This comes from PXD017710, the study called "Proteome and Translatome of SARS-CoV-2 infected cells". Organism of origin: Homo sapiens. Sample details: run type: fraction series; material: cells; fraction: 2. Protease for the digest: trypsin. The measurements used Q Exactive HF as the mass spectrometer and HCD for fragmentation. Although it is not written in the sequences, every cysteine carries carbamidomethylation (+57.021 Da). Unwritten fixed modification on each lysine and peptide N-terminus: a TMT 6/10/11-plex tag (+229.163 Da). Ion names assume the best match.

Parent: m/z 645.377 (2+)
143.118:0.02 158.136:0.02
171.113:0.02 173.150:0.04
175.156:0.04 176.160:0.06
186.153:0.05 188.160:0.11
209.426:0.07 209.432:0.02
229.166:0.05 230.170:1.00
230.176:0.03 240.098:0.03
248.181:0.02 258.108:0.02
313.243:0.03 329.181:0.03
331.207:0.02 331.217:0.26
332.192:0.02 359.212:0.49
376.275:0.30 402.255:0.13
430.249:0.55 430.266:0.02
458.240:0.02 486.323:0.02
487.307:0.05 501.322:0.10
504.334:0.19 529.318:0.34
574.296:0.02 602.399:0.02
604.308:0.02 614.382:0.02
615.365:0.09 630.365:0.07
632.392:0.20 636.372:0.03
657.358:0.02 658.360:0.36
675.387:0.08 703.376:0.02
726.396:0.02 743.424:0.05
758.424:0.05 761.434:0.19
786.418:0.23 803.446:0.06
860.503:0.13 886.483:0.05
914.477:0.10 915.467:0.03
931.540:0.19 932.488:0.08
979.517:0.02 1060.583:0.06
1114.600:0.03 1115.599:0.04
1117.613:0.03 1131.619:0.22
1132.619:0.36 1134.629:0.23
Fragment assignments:
376.275 → y1
504.334 → y2
632.392 → y3
761.434 → y4
860.503 → y5
931.540 → y6
359.212 → b1
430.249 → b2
529.318 → b3
658.360 → b4
786.418 → b5
914.477 → b6
486.323 → y2-H2O
487.307 → y2-NH3
614.382 → y3-H2O
615.365 → y3-NH3
743.424 → y4-H2O
331.217 → a1
402.255 → a2
501.322 → a3
630.365 → a4
758.424 → a5
886.483 → a6
636.372 → precursor-H2O^2
143.118 → internal AV-CO
171.113 → internal AV
240.098 → internal EQ-H2O
258.108 → internal EQ
230.170 → intact tag
Best match: EAVEQQK (0.99)
Modifications: only the fixed ones | Molecular formula: C50[13C]8H98N12[15N]2O18 | Monoisotopic mass: 1288.7393 Da | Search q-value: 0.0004 | Stretches of unproven order: none